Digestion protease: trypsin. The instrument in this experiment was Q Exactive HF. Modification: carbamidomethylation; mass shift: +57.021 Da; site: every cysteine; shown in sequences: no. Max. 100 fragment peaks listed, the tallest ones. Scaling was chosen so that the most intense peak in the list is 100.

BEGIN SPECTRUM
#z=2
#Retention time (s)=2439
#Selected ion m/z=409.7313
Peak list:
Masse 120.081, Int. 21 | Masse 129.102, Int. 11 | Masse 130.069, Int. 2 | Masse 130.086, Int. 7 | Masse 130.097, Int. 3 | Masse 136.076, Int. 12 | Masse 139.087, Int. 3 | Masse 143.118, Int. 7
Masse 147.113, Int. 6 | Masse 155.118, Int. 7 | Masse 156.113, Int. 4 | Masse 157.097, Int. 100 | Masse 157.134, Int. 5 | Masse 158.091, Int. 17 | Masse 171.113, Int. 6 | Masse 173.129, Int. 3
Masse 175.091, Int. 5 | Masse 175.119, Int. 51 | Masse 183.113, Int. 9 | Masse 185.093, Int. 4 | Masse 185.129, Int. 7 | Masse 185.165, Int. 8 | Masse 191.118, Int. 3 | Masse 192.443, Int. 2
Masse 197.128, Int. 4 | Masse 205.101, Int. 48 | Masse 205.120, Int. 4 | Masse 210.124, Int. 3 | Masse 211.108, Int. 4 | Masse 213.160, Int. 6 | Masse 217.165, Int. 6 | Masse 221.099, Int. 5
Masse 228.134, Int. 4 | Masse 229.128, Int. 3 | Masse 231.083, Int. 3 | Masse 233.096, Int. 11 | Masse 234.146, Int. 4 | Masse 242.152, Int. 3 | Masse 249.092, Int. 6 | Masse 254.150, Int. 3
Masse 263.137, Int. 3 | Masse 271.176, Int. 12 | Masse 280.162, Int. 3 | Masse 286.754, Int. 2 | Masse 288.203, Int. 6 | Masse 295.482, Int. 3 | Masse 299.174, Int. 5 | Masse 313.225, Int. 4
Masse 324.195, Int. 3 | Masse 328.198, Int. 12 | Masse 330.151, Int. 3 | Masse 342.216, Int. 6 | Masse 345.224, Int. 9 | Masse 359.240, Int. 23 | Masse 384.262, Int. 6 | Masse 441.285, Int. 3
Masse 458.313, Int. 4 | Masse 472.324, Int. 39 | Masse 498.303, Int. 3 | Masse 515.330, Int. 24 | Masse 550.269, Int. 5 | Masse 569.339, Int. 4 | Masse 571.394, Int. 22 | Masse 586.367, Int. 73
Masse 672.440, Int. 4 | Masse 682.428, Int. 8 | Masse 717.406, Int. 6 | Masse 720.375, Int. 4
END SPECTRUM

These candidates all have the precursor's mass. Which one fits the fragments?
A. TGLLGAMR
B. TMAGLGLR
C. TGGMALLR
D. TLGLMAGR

TMAGLGLR, choice B. The number of matched b and y ions is 2 for A, 8 for B, 4 for C and 2 for D.

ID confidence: high
Peak annotations: 158.091 (y1-17); 175.119 (y1); 205.101 (a2); 228.134 (int. GLG); 233.096 (b2); 242.152 (int. AGL); 271.176 (y2-17); 288.203 (y2); 299.174 (int. AGLG); 328.198 (y3-17); 345.224 (y3); 441.285 (y4-17); 458.313 (y4); 498.303 (y5-17); 515.330 (y5); 569.339 (y6-17); 586.367 (y6); 717.406 (y7)